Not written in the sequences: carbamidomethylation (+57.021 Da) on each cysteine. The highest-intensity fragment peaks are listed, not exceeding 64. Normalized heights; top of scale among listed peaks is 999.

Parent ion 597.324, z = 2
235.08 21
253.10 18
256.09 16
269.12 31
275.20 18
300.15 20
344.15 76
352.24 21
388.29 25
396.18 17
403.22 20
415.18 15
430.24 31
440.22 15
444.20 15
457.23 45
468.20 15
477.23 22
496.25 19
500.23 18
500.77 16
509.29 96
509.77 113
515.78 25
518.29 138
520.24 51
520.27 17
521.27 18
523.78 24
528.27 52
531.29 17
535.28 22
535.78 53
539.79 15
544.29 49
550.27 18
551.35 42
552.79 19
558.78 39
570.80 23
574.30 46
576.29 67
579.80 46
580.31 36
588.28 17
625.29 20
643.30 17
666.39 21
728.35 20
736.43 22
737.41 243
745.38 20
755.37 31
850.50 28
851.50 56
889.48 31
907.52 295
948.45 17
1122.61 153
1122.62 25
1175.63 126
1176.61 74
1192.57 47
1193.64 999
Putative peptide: ASQGLADYLKK (confidence 0.99)
Mods: none | Theoretical neutral mass: 1192.6452 Da | Intensity explained: 61% | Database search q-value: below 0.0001 | Observed mass: 1192.633 Da | Stretches of unproven order: L9-K11
What each peak is:
- 1193.64: prec
- 907.52: y(8)
- 737.41: y(6)
- 518.29: y(9) 2+
- 509.77: y(9)-NH3 2+
- 509.29: y(9)-H2O 2+
- 344.15: b(4)
- 528.27: b(6)
- 457.23: b(5)
- 551.35: y(4)
- 269.12: b(3)-H2O
- 850.50: y(7)
- 1122.62: y(10)
- 388.29: y(3)
- 666.39: y(5)
- 625.29: b(7)-H2O
- 300.15: internal-LAD
- 520.27: internal-DYLK
- 643.30: b(7)

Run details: The protease used was trypsin.